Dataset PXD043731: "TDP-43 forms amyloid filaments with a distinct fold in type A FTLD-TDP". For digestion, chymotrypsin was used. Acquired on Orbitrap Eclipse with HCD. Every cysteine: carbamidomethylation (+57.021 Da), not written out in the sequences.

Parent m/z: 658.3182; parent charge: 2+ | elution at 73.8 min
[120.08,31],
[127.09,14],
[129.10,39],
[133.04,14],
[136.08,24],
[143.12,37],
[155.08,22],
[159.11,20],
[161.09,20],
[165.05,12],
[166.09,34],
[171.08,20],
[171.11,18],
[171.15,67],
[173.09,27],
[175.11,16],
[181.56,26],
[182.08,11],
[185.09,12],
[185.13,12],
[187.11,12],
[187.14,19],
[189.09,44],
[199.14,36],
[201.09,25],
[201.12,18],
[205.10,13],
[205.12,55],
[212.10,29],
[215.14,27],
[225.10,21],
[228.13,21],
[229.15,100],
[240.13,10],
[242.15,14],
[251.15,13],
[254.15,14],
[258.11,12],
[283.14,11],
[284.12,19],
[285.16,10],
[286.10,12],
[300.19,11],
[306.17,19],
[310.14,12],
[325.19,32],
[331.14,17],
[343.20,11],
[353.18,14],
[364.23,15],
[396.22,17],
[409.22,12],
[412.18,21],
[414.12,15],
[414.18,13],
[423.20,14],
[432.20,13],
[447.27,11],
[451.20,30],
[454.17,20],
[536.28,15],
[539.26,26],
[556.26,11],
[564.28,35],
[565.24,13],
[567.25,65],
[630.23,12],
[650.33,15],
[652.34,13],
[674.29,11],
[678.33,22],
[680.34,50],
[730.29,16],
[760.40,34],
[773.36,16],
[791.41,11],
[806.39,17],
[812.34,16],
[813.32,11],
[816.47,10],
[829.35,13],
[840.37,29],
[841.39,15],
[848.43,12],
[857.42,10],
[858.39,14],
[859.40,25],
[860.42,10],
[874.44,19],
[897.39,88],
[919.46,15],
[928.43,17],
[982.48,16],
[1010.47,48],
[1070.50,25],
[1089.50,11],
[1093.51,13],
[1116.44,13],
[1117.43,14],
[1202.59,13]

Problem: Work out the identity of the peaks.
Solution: 897.39 b8, 567.25 b5, 205.12 y2, 680.34 b6, 1010.47 b9, 840.37 b7, 539.26 a5, 225.10 b2, 454.17 b4, 306.17 y3, 982.48 a9, 133.04 immonium C(cam), 1093.51 b10-H2O, 652.34 a6, 187.11 y2-H2O, 556.26 b10++

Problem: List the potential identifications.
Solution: SHDNIICGITSV
Confidence: 99%

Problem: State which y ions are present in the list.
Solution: y2 and y3.